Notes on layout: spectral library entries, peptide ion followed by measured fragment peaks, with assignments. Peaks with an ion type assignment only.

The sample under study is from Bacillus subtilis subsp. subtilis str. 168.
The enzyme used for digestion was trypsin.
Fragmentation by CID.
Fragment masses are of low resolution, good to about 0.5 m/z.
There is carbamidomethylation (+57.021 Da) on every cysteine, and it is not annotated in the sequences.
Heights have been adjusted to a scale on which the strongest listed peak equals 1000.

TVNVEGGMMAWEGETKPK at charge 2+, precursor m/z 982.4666
372.22 (161) y_3
473.44 (106) y_4
640.47 (115) b_7-NH3
659.44 (366) y_6
711.49 (160) y_13++
770.51 (217) y_7-H2O or b_8-H2O
788.53 (214) y_7 or b_8
882.75 (929) y_16++
974.69 (159) y_8
1045.63 (599) y_9
1046.59 (389) y_9 M+1
1176.59 (579) y_10 or b_11
1307.72 (302) y_11
1308.68 (136) y_11 M+1
1364.74 (215) y_12
1421.63 (1000) y_13
1422.71 (643) y_13 M+1
1550.72 (671) y_14
1551.73 (565) y_14 M+1
1649.97 (112) y_15
1720.86 (252) b_16
Match confidence: almost certain, 99%

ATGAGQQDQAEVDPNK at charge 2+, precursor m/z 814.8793
301.14 (55) b_4
340.25 (102) y_3-H2O or b_5-H2O
358.13 (876) y_3 or b_5
451.21 (61) y_8++
473.20 (567) y_4
474.19 (157) y_4 M+1
486.28 (82) b_6
572.22 (417) y_5
573.32 (63) y_5 M+1
596.35 (157) b_7-H2O
614.30 (117) b_7
665.07 (102) y_12++
711.33 (68) b_8-H2O
729.08 (1000) y_14++
770.49 (58) y_15-H2O++
772.35 (390) y_7
773.48 (128) y_7 M+1
806.11 (567) prec-H2O++
883.29 (68) y_8-NH3
900.45 (239) y_8
901.36 (131) y_8 M+1
910.46 (70) b_10-H2O
928.45 (61) b_10
1015.46 (446) y_9
1016.59 (261) y_9 M+1
1057.47 (153) b_11
1126.53 (119) y_10-NH3
1138.48 (277) b_12-H2O
1143.52 (374) y_10
1144.56 (190) y_10 M+1
1156.49 (392) b_12
1157.55 (197) b_12 M+1
1253.61 (168) y_11-H2O or b_13-H2O
1254.59 (198) y_11-NH3 or b_13-NH3
1271.52 (832) y_11
1272.54 (491) y_11 M+1
1328.62 (205) y_12
1329.65 (104) y_12 M+1
Match confidence: almost certain, 99%

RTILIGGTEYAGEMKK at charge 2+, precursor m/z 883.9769
388.36 (164) y_3-H2O
406.35 (227) y_3
484.35 (148) b_4
569.54 (145) a_5
579.55 (150) b_5-H2O
592.36 (163) y_5
597.52 (362) b_5
826.50 (289) y_7
874.99 (407) prec-H2O++
941.81 (760) b_9
942.78 (335) b_9 M+1
1104.53 (200) b_10
1147.74 (158) a_11
1170.58 (418) y_11
1175.73 (528) b_11
1176.71 (210) b_11 M+1
1232.75 (291) b_12
1344.78 (296) b_13-NH3
1361.84 (1000) b_13
1362.82 (635) b_13 M+1
1492.80 (690) b_14
1493.74 (543) b_14 M+1
1620.88 (384) b_15
1621.99 (249) b_15 M+1
Match confidence: almost certain, 99%

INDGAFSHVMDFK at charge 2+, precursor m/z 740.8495
294.12 (450) y_2
372.14 (152) a_4
409.20 (135) y_3
540.29 (214) y_4
569.97 (362) y_10++
627.29 (326) y_11++
639.48 (130) y_5
684.51 (337) y_12++
688.34 (150) b_7-NH3
732.06 (1000) prec-H2O++
776.46 (189) y_6
863.45 (523) y_7
864.45 (250) y_7 M+1
941.47 (240) b_9
942.56 (165) b_9 M+1
1010.54 (515) y_8
1011.59 (286) y_8 M+1
1072.56 (134) b_10
1138.60 (198) y_10
1139.63 (121) y_10 M+1
1187.55 (926) b_11
1188.53 (382) b_11 M+1
1253.63 (178) y_11
1334.73 (259) b_12
Match confidence: almost certain, 99%

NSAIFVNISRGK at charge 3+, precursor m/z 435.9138
147.10 (36) y_1
202.16 (102) b_2
273.04 (57) b_3
386.32 (41) b_4
387.31 (53) y_7++
447.35 (57) y_4
460.88 (431) y_8++
517.43 (584) y_9++
552.94 (1000) y_10++
596.52 (270) y_11++
Match confidence: almost certain, 99%

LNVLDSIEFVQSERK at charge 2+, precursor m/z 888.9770
327.24 (191) b_3
519.26 (422) y_4
555.35 (204) b_5
647.39 (612) y_5
648.32 (166) y_5 M+1
726.19 (473) y_12++
746.51 (362) y_6
747.50 (196) y_6 M+1
775.70 (457) y_13++
832.63 (188) y_14++
876.58 (283) y_7-NH3
880.29 (464) prec-H2O++
1022.66 (906) y_8
1023.67 (621) y_8 M+1
1031.71 (152) b_9
1113.71 (255) b_10-NH3
1130.73 (170) b_10
1135.73 (276) y_9
1136.78 (197) y_9 M+1
1222.78 (1000) y_10
1223.73 (483) y_10 M+1
1337.76 (716) y_11
1338.82 (356) y_11 M+1
Match confidence: almost certain, 99%